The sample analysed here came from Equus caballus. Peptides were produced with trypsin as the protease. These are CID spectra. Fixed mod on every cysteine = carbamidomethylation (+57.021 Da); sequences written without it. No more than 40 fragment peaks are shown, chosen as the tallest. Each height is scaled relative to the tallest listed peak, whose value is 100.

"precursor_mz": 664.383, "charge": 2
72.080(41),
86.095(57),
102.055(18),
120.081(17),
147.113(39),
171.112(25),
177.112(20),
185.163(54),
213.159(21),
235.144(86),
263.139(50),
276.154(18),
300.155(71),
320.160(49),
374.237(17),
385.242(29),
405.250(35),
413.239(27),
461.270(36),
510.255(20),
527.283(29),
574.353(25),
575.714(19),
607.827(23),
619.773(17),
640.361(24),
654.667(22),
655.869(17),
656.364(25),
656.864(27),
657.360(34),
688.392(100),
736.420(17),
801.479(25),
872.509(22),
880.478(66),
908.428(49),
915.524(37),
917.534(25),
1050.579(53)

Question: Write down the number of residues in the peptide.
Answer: It contains 12 residues.

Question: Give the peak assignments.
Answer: 147.113 [y1]; 374.237 [y3]; 461.270 [y4]; 574.353 [y5]; 688.392 [y6]; 801.479 [y7]; 915.524 [y8]; 171.112 [b2]; 300.155 [b3]; 413.239 [b4]; 527.283 [b5]; 640.361 [b6]; 510.255 [b5-NH3]; 385.242 [a4]; 655.869 [precursor-NH3++]; 86.095 [imm L/I]; 102.055 [imm E]

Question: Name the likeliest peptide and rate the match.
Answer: LGELNINISNIK, near certain

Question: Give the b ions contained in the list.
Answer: b2, b3, b4, b5 and b6.